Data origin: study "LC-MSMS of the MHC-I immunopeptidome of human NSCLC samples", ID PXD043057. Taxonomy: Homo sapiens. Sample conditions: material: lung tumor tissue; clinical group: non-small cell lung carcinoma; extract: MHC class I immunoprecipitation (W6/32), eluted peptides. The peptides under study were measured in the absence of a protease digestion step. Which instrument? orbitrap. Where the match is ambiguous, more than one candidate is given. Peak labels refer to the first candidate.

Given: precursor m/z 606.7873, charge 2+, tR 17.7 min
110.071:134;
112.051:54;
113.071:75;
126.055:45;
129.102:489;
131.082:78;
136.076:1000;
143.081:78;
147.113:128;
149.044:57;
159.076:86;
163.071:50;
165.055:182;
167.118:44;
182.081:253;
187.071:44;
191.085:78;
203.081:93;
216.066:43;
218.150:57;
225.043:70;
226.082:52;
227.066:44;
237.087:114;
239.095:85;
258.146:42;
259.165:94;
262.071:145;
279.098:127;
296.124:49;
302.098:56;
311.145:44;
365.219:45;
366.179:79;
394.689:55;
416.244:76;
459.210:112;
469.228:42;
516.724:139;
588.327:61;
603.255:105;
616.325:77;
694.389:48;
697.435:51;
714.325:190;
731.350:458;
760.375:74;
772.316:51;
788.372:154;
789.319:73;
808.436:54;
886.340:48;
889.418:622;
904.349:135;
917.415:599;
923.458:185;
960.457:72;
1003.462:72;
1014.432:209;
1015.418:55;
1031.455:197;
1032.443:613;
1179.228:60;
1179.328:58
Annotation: 129.102 [y1-18], 923.458 [y8], 147.113 [y1], 159.076 [b2], 131.082 [a2], 218.150 [y2], 808.436 [y7], 694.389 [y6], 365.219 [y3]
Interpretation: ASMDNNSKFAK
Est. probability: 90%
Next best: nothing close
Modifications: none | Precursor mass error: -0.4 ppm | Species: Homo sapiens | Observed mass: 1211.560 Da | Order not shown by the fragments: A1-S2, N6-K8
Likely interfering peptide: KMRAEDGENY [z=2] - 182.081 [y1], 296.124 [y2], 416.244 [b3], 616.325 [b5], 731.350 [b6], 788.372 [b7], 917.415 [b8], 1031.455 [b9]